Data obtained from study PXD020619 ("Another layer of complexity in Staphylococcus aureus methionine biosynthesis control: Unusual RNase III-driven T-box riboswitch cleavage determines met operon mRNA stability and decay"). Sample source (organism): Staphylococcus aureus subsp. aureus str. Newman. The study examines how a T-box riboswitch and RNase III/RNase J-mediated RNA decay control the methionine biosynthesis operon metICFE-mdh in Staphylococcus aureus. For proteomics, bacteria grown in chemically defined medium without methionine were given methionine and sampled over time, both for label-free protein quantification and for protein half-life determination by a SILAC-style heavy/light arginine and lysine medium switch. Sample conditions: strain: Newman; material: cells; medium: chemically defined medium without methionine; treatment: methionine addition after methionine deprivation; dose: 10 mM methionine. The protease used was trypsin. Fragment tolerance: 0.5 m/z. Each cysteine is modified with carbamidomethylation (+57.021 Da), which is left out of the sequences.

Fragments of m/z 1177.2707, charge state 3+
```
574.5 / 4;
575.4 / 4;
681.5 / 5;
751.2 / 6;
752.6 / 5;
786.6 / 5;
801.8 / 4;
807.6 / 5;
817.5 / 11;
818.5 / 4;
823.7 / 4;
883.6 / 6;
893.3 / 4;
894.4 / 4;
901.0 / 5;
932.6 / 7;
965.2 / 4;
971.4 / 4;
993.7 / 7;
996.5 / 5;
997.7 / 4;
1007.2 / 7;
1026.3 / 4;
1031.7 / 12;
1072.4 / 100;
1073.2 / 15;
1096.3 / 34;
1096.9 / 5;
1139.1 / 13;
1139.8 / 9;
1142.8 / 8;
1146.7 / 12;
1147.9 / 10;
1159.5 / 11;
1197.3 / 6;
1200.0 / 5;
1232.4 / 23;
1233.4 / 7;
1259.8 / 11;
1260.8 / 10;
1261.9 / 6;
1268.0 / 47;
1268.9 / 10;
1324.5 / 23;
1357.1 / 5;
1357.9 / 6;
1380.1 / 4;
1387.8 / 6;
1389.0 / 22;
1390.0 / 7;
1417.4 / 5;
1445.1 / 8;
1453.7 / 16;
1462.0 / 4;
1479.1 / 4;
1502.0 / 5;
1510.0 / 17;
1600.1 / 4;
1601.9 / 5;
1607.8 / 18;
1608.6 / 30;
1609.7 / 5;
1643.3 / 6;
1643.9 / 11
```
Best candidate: MIAPVLEELAADYEGKADILKLDVDENPSTAAK - high, 99%
Elemental formula: C155H253N37O54S
Calculated mass: 3528.7909 Da
Error: -0.2 ppm
Bond coverage: 18 of 32
Measured neutral mass: 3528.790 Da
Order not fixed by the main ion series: M1-I2, P4-V5, A11-D12, Y13-D18, E26-N27, P28-K33
Marked peaks:
- 1072.4: b20++
- 1268.0: y24++
- 1096.3: y31+++
- 1324.5: y25++
- 1232.4: y23++
- 1389.0: y26++
- 1607.8: y30++
- 1510.0: y28++
- 1453.7: y27++
- 1139.1: y21++
- 1146.7: y11
- 1031.7: y10
- 817.5: y8
- 1259.8: y12
- 1260.8: y12 M+1
- 1147.9: y11 M+1
- 932.6: y9
- 751.2: y14++
- 883.6: b8
- 1387.8: y13
- 807.6: y15++
- 574.5: y6
- 1479.1: b27++
- 818.5: y8 M+1